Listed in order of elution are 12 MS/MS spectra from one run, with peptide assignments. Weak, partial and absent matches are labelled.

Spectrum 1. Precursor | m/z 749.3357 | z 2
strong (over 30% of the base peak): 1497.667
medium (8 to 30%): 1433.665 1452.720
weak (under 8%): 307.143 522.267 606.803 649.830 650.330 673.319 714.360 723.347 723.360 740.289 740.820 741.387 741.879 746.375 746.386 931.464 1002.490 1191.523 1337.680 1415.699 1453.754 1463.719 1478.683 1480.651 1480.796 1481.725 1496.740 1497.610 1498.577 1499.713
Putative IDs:
1. LRNQTGAGMM(ox)DC(cam)K: 0.35
2. LRNQTGAGM(ox)MDC(cam)K: 0.25
Fragment matches under the best match: 307.143: y2, 740.820: prec-NH3^2, 741.387: b7, 1191.523: b11, 1497.667: prec

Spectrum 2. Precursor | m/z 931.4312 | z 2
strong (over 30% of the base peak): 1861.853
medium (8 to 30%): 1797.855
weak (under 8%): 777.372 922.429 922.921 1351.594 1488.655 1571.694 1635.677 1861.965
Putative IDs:
1. LIM(ox)HHETSGSATNYER: 0.90
Calculated monoisotopic mass: 1860.8425 Da
Precursor error: +2.9 ppm
Explained intensity: 89%
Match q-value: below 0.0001
Order taken from the database: H5-E6, T7-R16
Fragment matches: 777.372: b6, 922.429: prec-H2O^2, 922.921: prec-NH3^2, 1351.594: y12, 1488.655: y13, 1635.677: y14, 1861.853: prec

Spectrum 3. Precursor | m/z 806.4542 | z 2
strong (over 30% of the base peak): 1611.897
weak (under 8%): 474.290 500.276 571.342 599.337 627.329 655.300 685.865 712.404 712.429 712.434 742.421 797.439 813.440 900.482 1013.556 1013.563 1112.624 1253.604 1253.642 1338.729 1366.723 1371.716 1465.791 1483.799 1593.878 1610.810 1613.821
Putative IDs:
1. KIEEVLSTTHDLVK: 0.99
Calculated monoisotopic mass: 1610.8879 Da
Precursor error: +3.7 ppm
Explained intensity: 88%
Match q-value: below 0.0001
Order taken from the database: T9-H10
Fragment matches: 474.290: y4, 500.276: b4, 571.342: a5, 599.337: b5, 627.329: b11^2, 685.865: y12^2, 712.404: y6, 712.429: b6, 797.439: prec-H2O^2, 813.440: y7, 900.482: y8, 1013.563: y9, 1112.624: y10, 1253.642: b11, 1338.729: a12, 1366.723: b12, 1465.791: b13, 1483.799: y13, 1611.897: prec

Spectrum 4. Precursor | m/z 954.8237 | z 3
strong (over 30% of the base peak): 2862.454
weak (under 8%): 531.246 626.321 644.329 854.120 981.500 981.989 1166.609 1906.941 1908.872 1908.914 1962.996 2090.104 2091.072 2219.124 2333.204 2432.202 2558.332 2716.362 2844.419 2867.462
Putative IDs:
1. TSDNILEKPANIETSSFNNKVEGVQK: 0.60
Fragment matches: 531.246: b5, 626.321: b6-H2O, 644.329: b6, 981.500: y18^2, 1166.609: y21^2, 2090.104: y19, 2219.124: y20, 2432.202: b22, 2716.362: b25, 2862.454: prec

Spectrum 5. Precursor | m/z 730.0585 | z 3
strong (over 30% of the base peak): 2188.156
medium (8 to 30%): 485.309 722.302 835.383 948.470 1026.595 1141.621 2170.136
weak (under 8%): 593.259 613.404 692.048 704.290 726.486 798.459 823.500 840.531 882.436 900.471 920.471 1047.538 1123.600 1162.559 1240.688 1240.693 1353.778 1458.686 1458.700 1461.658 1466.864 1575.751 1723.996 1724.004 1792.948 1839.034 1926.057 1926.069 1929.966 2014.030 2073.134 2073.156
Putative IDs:
1. DFSDKEILVDGENIKPQIK: 0.99
Calculated monoisotopic mass: 2187.1423 Da
Precursor error: +5.2 ppm
Explained intensity: 84%
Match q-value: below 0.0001
Order taken from the database: G11-E12, P16-K19
Fragment matches: 485.309: y4, 593.259: b5, 613.404: y5, 704.290: b6-H2O, 722.302: b6, 726.486: y6, 798.459: y14^2, 823.500: y7-NH3, 835.383: b7, 840.531: y7, 920.471: a8, 948.470: b8, 1026.595: y9, 1047.538: b9, 1123.600: y10-H2O, 1141.621: y10, 1162.559: b10, 1240.688: y11, 1353.778: y12, 1466.864: y13, 1575.751: b14, 1723.996: y15, 1839.034: y16, 1926.057: y17, 2073.134: y18, 2188.156: prec

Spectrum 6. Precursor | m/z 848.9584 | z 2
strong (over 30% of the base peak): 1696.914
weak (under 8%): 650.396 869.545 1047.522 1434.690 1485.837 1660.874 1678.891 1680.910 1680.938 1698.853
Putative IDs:
1. EIGRFDLTDIPPAPR: 0.60
Fragment matches: 650.396: y6, 1047.522: b9

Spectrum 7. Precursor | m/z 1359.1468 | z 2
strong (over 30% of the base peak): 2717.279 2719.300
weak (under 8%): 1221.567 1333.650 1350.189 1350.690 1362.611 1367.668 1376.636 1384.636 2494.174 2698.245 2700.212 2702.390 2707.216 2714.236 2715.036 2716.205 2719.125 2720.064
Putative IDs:
1. SASGTSTSELGELIYGGTNTADNSGSIK: 0.60
Fragment matches: 1221.567: y13, 1333.650: b14, 1384.636: y14, 2717.279: prec

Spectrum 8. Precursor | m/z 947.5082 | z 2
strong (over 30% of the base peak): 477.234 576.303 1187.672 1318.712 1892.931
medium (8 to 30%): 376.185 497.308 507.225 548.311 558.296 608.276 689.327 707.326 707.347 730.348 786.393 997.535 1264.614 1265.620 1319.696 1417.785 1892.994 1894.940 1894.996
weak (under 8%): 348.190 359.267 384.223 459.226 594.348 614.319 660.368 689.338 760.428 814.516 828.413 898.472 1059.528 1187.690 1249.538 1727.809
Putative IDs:
1. SIFEVMPFENELVIVK: 0.90
Calculated monoisotopic mass: 1892.9958 Da
Precursor error: +3.2 ppm
Explained intensity: 55%
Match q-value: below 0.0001
Order taken from the database: S1-F3, P7-E9, N10-V13, I14-K16
Fragment matches: 348.190: b3, 359.267: y3, 376.185: int FEV, 459.226: b4-H2O, 477.234: b4, 548.311: a5, 558.296: b5-H2O, 576.303: b5, 594.348: y10^2, 689.338: b6-H2O, 707.347: b6, 730.348: int PFENEL, 786.393: b7-H2O, 814.516: y7, 1187.672: y10, 1318.712: y11, 1417.785: y12

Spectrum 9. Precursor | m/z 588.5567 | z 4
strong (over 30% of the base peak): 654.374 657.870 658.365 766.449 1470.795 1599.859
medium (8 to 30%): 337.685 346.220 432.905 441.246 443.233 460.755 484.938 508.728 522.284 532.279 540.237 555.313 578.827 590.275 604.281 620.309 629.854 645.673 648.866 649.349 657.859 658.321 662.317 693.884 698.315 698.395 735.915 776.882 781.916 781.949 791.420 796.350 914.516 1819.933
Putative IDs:
1. AAEFIGYEGVGTIEFLVDKHR: 0.90
Calculated monoisotopic mass: 2350.1957 Da
Precursor error: +0.8 ppm
Explained intensity: 45%
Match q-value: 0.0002
Order taken from the database: A1-I5, G6-Y7, G9-V10, G11-T12, F15-L16, V17-R21
Fragment matches: 522.284: y8^2, 532.279: b5, 578.827: y9^2, 648.866: y11-H2O^2, 649.349: y11-NH3^2, 654.374: y5, 657.859: y11^2, 698.395: y12-H2O^2, 735.915: y13^2, 791.420: y14-H2O^2, 914.516: y7, 1470.795: y13, 1599.859: y14, 1819.933: y16

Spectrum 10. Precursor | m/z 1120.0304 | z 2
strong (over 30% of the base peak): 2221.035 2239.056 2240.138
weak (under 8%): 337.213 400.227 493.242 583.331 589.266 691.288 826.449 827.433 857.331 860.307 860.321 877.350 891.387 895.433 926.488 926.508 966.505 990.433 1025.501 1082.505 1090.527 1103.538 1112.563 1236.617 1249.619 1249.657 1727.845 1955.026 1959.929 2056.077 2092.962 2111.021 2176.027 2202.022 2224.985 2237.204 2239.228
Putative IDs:
1. QHYDFGELPWGEFMEILK: 0.90
Calculated monoisotopic mass: 2238.0456 Da
Precursor error: +0.3 ppm
Explained intensity: 43%
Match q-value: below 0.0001
Order taken from the database: H2-F5, G6-E7, P9-W10, G11-L17
Fragment matches: 691.288: b5, 860.321: b7-NH3, 877.350: b7, 966.505: y8, 990.433: b8, 1249.619: y10, 2092.962: b17, 2111.021: y17, 2239.056: prec

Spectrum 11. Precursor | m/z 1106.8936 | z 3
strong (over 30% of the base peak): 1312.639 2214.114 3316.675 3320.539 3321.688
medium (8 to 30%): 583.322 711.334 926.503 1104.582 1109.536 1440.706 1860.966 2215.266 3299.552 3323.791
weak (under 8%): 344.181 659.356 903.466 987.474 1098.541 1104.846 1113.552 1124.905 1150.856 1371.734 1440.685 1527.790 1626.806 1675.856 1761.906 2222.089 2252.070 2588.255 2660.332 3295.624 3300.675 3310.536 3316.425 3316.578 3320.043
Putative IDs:
1. IGFNAGVFANIPVASSFSVQPEVLYSQYGEK: 0.90
Calculated monoisotopic mass: 3317.6608 Da
Precursor error: -0.6 ppm
Explained intensity: 30%
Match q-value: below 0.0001
Order taken from the database: I1-V7, F8-I11, P12-A14, S15-F17, S18-V19, P21-V23, L24-Y25, S26-K31
Fragment matches: 659.356: b7, 711.334: y6, 987.474: y8, 1104.582: b11, 1312.639: y11, 1371.734: b14, 1440.706: y12, 1527.790: b16-H2O, 1626.806: y14, 1675.856: b17-NH3, 1761.906: b18-H2O, 1860.966: b19-H2O, 2660.332: y24

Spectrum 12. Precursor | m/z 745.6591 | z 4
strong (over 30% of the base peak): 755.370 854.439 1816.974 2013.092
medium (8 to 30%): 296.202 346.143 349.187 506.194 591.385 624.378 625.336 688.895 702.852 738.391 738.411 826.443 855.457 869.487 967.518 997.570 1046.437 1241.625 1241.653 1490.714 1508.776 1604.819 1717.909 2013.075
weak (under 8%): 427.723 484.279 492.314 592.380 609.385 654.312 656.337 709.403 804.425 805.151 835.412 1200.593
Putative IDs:
1. TQDKPGQVLPVVITVYEDKSFEFVIK: 0.90
Calculated monoisotopic mass: 2978.6005 Da
Precursor error: +2.3 ppm
Explained intensity: 57%
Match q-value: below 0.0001
Order taken from the database: T1-Q7, P10-V11, T14-V15, E17-D18, S20-K26
Fragment matches: 427.723: b8^2, 702.852: y11^2, 709.403: y18^3, 755.370: b7, 826.443: a8, 854.439: b8, 869.487: y7, 967.518: b9, 997.570: y8, 1241.653: y10, 1604.819: y13, 1717.909: y14, 1816.974: y15, 2013.092: y17

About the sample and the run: The analysed material came from Chryseobacterium nematophagum. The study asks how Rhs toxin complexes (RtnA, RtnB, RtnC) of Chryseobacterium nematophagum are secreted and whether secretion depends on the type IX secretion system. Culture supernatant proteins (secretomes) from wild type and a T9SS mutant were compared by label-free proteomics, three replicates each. Sample conditions: material: culture supernatant (secreted proteins); time: overnight culture; extract: TCA precipitation. Enzyme: trypsin. Instrument of acquisition: timsTOF HT.